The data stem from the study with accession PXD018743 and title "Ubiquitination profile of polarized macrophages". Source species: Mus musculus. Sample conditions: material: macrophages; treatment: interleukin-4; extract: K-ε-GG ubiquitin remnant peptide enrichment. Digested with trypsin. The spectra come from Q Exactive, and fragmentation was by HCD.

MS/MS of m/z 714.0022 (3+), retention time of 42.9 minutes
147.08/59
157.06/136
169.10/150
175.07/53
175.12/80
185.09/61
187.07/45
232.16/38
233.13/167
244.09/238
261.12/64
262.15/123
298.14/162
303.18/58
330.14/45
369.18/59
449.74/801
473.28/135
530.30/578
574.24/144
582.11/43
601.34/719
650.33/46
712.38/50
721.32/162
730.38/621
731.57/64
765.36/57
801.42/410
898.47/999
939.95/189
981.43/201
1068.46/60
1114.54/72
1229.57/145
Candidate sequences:
* SSSPYFK[GG]DSEPAEAGGIQR	0.99
Elemental formula: C91H138N26O34; Calculated mass: 2138.9869 Da; Share of listed intensity explained: 89%; Bond coverage: 12 of 18; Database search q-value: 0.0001; Source protein: Sorting nexin-9 (Snx9, Q91VH2); Protein positions: 173-191; Species: Mus musculus
Fragment annotation: a2 (147.08), b2-H2O (157.06), internal PA (169.10), b2 (175.07), y1 (175.12), internal SP (185.09), internal PY-CO (233.13), b3-H2O (244.09), internal PY (261.12), internal EPA (298.14), y2 (303.18), internal PAEA (369.18), y9++ (449.74), y4 (473.28), y5 (530.30), internal K[GG]DSE (574.24), y6 (601.34), internal PYFK[GG] (650.33), y7-H2O (712.38), y7 (730.38), internal PYFK[GG]D (765.36), y8 (801.42), y9 (898.47), y16++ (939.95), y11 (1114.54), y12 (1229.57)